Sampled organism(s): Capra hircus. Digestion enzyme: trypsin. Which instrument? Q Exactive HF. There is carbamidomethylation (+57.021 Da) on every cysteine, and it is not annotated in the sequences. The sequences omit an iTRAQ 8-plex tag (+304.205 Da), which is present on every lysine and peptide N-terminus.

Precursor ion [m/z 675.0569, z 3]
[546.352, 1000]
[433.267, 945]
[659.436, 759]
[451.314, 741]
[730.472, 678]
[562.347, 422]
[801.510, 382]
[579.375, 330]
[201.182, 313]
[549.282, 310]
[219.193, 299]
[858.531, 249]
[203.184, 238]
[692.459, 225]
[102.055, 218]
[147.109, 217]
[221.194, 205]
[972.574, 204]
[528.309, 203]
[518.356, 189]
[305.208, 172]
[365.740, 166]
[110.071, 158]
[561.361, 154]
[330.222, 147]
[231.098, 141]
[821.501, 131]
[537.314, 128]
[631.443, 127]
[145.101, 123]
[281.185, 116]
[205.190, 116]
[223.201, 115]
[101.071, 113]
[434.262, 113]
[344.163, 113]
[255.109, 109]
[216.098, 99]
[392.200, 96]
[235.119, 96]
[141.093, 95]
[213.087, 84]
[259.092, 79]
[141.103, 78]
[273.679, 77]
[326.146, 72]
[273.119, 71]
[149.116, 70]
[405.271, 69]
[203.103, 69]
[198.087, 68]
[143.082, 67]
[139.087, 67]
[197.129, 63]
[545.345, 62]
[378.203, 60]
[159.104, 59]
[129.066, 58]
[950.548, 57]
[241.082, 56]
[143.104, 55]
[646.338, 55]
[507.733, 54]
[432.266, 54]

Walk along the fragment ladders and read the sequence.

The 3+ precursor at m/z 675.0569 corresponds to a neutral mass of 2022.149 Da.

From the C-terminus, the y series, with water plus one proton (19.018) as its origin:
y1 451.314: +432.296 = K(+304.21)
y2 579.375: +128.061 = Q
y3 692.459: +113.084 = L/I
y4 821.501: +129.042 = E
y5 950.548: +129.047 = E
Remainder from the last y ion to MH+: 1072.61 = an unread stretch

In the b series, reading runs from the N-terminus and begins at a proton (1.007):
b1 433.267: +432.260 = Q with the terminal +304.21
b2 546.352: +113.085 = L/I
b3 659.436: +113.084 = L/I
b4 730.472: +71.036 = A
b5 801.510: +71.038 = A
b6 858.531: +57.021 = G
b7 972.574: +114.043 = N

From b 972.574, y 950.548 and the neutral mass: 101.04 = T

matched_peptide = QLIAAGNTEELQK; calculated_mass = 2022.157 Da. The steps do not tell L from I, so the letters chosen there are not shown by the ladders.

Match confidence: confident
Interpreted peaks:
- 101.071: Q immonium
- 102.055: E immonium
- 129.066: internal AG
- 143.082: internal AA
- 198.087: internal NT-H2O
- 203.103: internal TE-CO
- 213.087: internal TE-H2O
- 216.098: internal NT
- 231.098: internal TE
- 241.082: internal EE-H2O
- 255.109: internal GNT-H2O
- 259.092: internal EE
- 273.119: internal GNT
- 305.208: cleaved tag
- 405.271: a1
- 433.267: b1
- 451.314: y1
- 518.356: a2
- 546.352: b2
- 561.361: y2-H2O
- 562.347: y2-NH3
- 579.375: y2
- 631.443: a3
- 659.436: b3
- 692.459: y3
- 730.472: b4
- 801.510: b5
- 821.501: y4
- 858.531: b6
- 950.548: y5
- 972.574: b7